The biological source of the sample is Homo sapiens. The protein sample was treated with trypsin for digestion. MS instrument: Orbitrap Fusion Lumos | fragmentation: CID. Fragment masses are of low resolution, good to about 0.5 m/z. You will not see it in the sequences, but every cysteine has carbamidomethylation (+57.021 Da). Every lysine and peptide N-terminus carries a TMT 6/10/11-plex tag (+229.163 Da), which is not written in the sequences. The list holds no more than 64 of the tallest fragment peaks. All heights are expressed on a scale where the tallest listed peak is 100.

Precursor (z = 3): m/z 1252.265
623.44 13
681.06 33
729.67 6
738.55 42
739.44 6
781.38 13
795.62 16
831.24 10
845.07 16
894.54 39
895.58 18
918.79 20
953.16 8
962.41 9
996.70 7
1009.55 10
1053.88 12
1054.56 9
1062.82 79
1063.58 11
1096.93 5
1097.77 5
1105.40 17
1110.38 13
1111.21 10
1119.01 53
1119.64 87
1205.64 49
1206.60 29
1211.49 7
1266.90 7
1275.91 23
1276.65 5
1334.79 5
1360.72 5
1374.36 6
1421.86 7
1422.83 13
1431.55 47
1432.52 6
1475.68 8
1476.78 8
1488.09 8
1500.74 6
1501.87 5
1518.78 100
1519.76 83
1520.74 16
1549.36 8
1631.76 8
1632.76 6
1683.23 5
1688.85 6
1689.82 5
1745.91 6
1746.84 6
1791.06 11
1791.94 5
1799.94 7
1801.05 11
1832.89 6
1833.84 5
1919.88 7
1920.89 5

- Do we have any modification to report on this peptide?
  None to report.

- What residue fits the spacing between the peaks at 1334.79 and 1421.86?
  The step is 87.07; serine (S) has residue mass 87.03 and matches it.

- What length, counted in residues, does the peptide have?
  30 residues in total.

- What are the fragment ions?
  781.38 y7+, 894.54 y8+, 1009.55 y9+, 1205.64 y11+, 1334.79 y12+, 1421.86 y13+, 1518.78 y14+, 1631.76 y15+, 1745.91 y16+, 1832.89 y17+, 1919.88 y18+, 623.44 b7++, 1360.72 b8+, 681.06 b8++, 1475.68 b9+, 738.55 b9++, 795.62 b10++, 1688.85 b11+, 845.07 b11++, 918.79 b12++, 962.41 b13++, 1062.82 b15++, 1275.91 b19++, 1431.55 b22++, 1488.09 b23++, 1791.06 b29++, 1500.74 y14-H2O+, 1110.38 b16-H2O++, 1119.01 b16++ or y28+++, 895.58 y8+ 13C, 1206.60 y11+ 13C, 1476.78 b9+ 13C, 1501.87 y14-H2O+ 13C, 1519.76 y14+ 13C, 1632.76 y15+ 13C, 1689.82 b11+ 13C, 1746.84 y16+ 13C, 1833.84 y17+ 13C, 1920.89 y18+ 13C

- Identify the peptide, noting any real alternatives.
  NGEENKDDDNVFSSNLPSEPVDISTAMSER
Confidence: near certain, 99%
Other contenders: nothing close

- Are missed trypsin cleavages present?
  Missed sites: 1, after K6.